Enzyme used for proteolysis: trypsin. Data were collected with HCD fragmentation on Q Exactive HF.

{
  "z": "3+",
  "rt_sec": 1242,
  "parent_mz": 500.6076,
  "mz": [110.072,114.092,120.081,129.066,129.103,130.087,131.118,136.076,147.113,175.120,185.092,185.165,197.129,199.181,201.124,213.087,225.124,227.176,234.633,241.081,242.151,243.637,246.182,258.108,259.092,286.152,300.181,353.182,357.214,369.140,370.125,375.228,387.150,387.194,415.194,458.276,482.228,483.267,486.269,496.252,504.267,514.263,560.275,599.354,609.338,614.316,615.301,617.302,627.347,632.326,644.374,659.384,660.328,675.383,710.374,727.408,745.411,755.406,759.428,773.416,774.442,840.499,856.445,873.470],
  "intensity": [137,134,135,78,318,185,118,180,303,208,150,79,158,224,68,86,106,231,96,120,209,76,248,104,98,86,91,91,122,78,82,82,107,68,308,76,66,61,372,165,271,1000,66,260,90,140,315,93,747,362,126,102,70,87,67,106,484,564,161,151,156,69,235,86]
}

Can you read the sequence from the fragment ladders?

The neutral mass is 1498.801 Da for the 3+ precursor at m/z 500.6076.

With water plus a proton (19.018) as the starting point, the y ladder from the C-terminus reads:
y1 147.113: +128.095 = K
y2 246.182: +99.069 = V
y3 375.228: +129.046 = E
y4 504.267: +129.039 = E
y5 632.326: +128.059 = Q
y6 745.411: +113.085 = L/I
y7 873.470: +128.059 = Q
The whole peptide (MH+) lies 626.34 above the last y ion, matching a gap, not read here

b series, reading in from the N-terminus, initial value a proton (1.007):
b2 286.152: +285.145 = a gap, perhaps E + R, or V + W
b3 415.194: +129.042 = E
b4 514.263: +99.069 = V
b5 627.347: +113.084 = L/I
b6 755.406: +128.059 = Q

So far the sequence reads [285.145]EVLQLQEEVK, with masses in place of the unread parts. Leu and Ile weigh the same, so both are written L.

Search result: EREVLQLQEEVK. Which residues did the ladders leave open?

- ER: calculated 285.144, observed 285.145
Total: 1498.799 Da calculated, 1498.801 Da from the precursor.

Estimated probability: 99%
Peak labels:
514.26  b4
627.35  b5
755.41  b6
745.41  y6
486.27  a4
632.33  y5
129.10  y1-H2O
615.30  y5-NH3
415.19  b3
147.11  y1
504.27  y4
599.35  a5
246.18  y2
856.45  y7-NH3
242.15  LQ internal
130.09  y1-NH3
496.25  b4-H2O
614.32  y5-H2O
357.21  y3-H2O
241.08  EE-H2O internal
387.15  QEE internal
727.41  a6
258.11  QE internal
259.09  EE internal
609.34  b5-H2O
873.47  y7
286.15  b2
375.23  y3
369.14  QEE-H2O internal